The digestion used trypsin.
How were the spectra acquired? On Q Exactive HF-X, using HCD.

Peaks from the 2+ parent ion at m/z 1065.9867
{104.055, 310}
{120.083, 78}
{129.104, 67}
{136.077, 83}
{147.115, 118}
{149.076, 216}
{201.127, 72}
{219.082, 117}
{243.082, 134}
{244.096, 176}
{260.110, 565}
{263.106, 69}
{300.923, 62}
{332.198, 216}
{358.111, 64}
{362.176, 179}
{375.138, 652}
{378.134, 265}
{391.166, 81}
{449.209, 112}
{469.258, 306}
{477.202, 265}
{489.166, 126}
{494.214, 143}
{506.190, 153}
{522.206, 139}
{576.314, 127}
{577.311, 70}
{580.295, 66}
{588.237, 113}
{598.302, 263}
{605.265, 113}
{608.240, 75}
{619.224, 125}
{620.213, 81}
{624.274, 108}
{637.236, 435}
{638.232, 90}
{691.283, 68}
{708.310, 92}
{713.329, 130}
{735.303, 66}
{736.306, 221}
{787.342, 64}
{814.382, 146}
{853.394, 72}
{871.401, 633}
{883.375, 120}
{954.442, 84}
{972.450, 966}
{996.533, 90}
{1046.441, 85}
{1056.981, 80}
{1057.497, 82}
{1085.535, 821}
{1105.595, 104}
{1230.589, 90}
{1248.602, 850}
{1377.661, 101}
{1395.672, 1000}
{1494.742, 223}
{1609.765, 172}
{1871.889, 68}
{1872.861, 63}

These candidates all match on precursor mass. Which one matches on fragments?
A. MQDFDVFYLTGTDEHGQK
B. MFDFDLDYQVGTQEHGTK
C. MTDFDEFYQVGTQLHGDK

A, namely MQDFDVFYLTGTDEHGQK.

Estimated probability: 99%
Annotated peaks: 1395.672 = y12, 972.450 = y9, 1248.602 = y11, 1085.535 = y10, 375.138 = b3, 871.401 = y8, 260.110 = b2, 637.236 = b5, 104.055 = M immonium, 469.258 = y4, 378.134 = int(DFD), 477.202 = int(DFDV), 598.302 = y5, 1494.742 = y13, 736.306 = b6, 332.198 = y3, 362.176 = int(FDV), 244.096 = int(QD), 1609.765 = y14, 814.382 = y7, 494.214 = a4, 522.206 = b4, 243.082 = b2-17, 713.329 = y6, 619.224 = b5-18, 883.375 = b7, 147.115 = y1, 1377.661 = y12-18, 708.310 = a6, 1230.589 = y11-18, 1046.441 = b8, 954.442 = y9-18, 136.077 = Y immonium, 620.213 = b5-17, 391.166 = int(QDF), 1056.981 = prec-18(2+), 120.083 = F immonium, 853.394 = y8-18, 263.106 = int(DF), 129.104 = y1-18, 580.295 = y5-18, 358.111 = b3-17